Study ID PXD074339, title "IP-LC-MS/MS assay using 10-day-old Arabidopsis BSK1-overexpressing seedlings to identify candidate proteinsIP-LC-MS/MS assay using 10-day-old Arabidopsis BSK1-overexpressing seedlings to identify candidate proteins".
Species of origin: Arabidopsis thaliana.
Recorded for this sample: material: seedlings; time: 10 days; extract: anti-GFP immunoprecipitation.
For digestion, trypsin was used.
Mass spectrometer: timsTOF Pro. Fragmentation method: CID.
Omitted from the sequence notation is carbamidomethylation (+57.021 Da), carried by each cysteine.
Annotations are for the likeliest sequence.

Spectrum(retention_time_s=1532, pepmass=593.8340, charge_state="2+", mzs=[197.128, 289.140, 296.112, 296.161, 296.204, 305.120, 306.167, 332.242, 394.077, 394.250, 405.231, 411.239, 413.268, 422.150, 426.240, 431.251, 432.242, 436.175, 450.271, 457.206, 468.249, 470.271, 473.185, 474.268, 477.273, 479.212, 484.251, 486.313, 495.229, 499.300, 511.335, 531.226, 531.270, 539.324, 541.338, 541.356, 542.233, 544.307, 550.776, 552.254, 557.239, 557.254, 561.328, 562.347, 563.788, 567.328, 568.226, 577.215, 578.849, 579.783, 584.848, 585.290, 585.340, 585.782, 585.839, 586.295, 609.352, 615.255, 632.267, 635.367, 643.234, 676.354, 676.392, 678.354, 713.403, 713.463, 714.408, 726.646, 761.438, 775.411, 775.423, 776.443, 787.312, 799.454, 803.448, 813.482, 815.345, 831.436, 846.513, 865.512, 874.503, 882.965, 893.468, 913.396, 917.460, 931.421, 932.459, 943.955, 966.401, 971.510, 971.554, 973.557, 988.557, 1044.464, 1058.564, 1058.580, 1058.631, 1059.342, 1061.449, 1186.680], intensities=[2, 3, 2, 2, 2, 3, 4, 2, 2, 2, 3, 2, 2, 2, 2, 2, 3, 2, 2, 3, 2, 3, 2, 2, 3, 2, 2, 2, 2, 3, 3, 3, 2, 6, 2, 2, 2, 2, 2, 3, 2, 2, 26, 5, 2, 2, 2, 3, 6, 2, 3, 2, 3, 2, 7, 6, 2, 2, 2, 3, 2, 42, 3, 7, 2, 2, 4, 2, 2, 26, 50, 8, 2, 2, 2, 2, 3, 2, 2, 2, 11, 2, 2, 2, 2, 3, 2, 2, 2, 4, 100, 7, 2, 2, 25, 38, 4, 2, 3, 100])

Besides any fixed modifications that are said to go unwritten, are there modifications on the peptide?
Modifications to report: none.

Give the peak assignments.
y2-NH3 289.140
b3-NH3 296.161
y2 306.167
b4-H2O 394.250
y3 405.231
y9-H2O++ 477.273
b5 511.335
y5 561.328
y6 676.354
y7 775.411
y8 874.503
y9 971.554
y10 1058.564

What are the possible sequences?
  KSPVVDGVVMR: 0.99

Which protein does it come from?
Inositol hexakisphosphate and diphosphoinositol-pentakisphosphate kinase VIP1 (VIP1, F4J8C6), residues 234 to 244 (shared; other genes: 7).